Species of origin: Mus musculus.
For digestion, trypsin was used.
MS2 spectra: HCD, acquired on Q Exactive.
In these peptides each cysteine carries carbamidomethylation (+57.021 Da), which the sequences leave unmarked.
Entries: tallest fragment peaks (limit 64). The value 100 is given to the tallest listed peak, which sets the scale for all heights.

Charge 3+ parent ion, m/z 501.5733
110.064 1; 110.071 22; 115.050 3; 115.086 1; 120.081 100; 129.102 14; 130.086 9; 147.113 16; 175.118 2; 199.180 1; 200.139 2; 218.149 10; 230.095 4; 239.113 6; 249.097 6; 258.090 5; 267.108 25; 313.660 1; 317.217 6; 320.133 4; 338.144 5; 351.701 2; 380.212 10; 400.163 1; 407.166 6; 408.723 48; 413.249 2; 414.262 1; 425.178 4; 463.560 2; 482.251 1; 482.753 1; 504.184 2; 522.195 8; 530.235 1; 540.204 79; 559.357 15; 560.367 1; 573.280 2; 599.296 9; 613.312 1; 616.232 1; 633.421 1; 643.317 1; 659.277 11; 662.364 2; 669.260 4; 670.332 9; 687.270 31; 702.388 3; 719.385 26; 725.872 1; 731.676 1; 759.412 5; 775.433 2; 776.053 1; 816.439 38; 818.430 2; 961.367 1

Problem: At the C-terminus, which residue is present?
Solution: K (lysine).

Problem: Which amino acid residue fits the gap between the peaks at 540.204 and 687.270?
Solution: The spacing comes out at 147.066. That corresponds to phenylalanine (F), residue mass 147.068.

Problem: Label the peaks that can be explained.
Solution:
y1 147.113
y2 218.149
y3 317.217
y4 559.357
y5 719.385
y6 816.439
y6^2 408.723
y7^2 482.251
b2 267.108
b3 338.144
b4 425.178
b5 540.204
b6 687.270
y1-H2O 129.102
y1-NH3 130.086
y2-H2O 200.139
b2-H2O 249.097
b3-H2O 320.133
b4-H2O 407.166
b5-H2O 522.195
b6-H2O 669.260
a2 239.113
a6 659.277
int(PC-CO) 230.095
int(PC) 258.090
int(K(gg)VA) 413.249
int(CK(gg)VA) 573.280
int(PCK(gg)V) 599.296
int(PCK(gg)VA) 670.332
imm. H 110.071
imm. F 120.081
y7^2 iso1 482.753

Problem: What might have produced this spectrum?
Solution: HEASDFPCK(gg)VAK [confident, 99%]

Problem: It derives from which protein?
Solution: Tyrosine-protein phosphatase non-receptor type 1 (Ptpn1, P35821), residues 25 to 36.